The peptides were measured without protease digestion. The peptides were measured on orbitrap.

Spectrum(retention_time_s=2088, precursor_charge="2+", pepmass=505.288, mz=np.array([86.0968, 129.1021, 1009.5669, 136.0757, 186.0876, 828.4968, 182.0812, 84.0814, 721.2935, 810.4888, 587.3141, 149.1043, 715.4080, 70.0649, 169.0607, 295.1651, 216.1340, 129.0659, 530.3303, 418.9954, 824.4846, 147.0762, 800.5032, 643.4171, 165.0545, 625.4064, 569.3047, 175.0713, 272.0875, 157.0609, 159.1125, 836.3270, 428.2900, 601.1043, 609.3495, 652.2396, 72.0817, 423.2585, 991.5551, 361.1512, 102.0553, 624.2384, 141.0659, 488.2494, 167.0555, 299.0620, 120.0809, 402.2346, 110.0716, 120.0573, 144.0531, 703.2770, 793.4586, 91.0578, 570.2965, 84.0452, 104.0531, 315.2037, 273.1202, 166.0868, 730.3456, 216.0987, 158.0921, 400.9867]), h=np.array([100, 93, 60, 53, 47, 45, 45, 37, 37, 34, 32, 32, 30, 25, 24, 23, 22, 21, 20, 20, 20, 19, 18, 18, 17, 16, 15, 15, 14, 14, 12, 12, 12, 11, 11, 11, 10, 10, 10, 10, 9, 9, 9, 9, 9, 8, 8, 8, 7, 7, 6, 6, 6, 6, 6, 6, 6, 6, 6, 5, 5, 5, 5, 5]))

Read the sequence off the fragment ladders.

The precursor's neutral mass is 1008.561 Da, given m/z 505.288 and charge 2+.

y ions, from the C-terminus, starting at water plus a proton (19.018):
y1 182.0812: +163.0634 = Y
y2 295.1651: +113.0839 = L/I
y3 423.2585: +128.0934 = K
y ion 609.3495: +186.0910 = perhaps W, or S + V (order unknown)
y ion 824.4846: +215.1351 = perhaps K + S (order unknown)
Final y -> MH+: 185.08 = perhaps A + N, or G + Q (order unknown)

The b series is read from the N-terminus and starts from a proton (1.007):
b2 186.0876: +185.0803 = perhaps A + N, or G + Q (order unknown)
b3 273.1202: +87.0326 = S
b5 488.2494: +215.1292 = perhaps K + S (order unknown)
b6 587.3141: +99.0647 = V
b7 715.4080: +128.0939 = K
b8 828.4968: +113.0888 = L/I
MH+ minus water minus the last b ion: 163.06 = Y

b 273.1202 plus y 609.3495 differs from the neutral mass plus two protons by 128.11 = K
b 488.2494 plus y 609.3495 differs from the neutral mass plus two protons by 87.02 = S

Reading, N- to C-terminus: {185.0803}SKSVKLY (unresolved stretches are given as masses). L is written for L/I.

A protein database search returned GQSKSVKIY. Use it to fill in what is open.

GQ weighs 185.080, for the gap of 185.0803.
The peptide's calculated mass is 1008.560 Da.

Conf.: 99%
Fragment assignments:
86.10  imm L/I
1009.57  p+
136.08  imm Y
186.09  b2+
828.50  b8+
182.08  y1+
84.08  imm K-NH3
810.49  b8-H2O+
587.31  b6+
715.41  b7+
169.06  b2-NH3+
295.17  y2+
216.13  internal SK
824.48  y7+
800.50  a8+
569.30  b6-H2O+
428.29  internal SVKI
609.35  y5+
72.08  imm V
423.26  y3+
488.25  b5+
402.23  internal SKSV
570.30  b6-NH3+
84.05  imm Q-NH3
315.20  internal KSV
273.12  b3+
216.10  internal QS
158.09  a2+